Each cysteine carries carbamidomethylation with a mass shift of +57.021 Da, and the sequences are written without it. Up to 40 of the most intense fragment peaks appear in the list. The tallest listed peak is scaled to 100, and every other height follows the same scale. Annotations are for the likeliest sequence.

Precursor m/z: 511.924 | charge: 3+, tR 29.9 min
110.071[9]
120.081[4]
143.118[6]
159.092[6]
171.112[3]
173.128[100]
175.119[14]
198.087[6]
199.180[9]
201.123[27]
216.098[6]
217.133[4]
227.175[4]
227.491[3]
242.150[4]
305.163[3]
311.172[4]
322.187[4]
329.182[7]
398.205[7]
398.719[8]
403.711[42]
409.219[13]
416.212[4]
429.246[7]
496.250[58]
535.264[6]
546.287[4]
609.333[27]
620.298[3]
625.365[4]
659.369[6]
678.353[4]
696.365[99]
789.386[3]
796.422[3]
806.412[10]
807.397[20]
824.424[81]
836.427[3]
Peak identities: 175.119 (y1 +R) | 620.298 (y5) | 171.112 (b2 +AV) | 143.118 (a2) | 110.071 (H immonium)
Candidate peptides:
- AVDAVMDLVHHGNR (prob. 55%)
Measured neutral mass: 1532.750 Da

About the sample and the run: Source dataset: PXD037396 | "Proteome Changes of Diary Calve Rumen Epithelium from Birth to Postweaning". Sample: Bos taurus. Experimental condition: strain: Holstein; material: rumen epithelium. Peptides were produced with trypsin as the protease. Mass spectrometer: Q Exactive HF. Fragmentation method: HCD.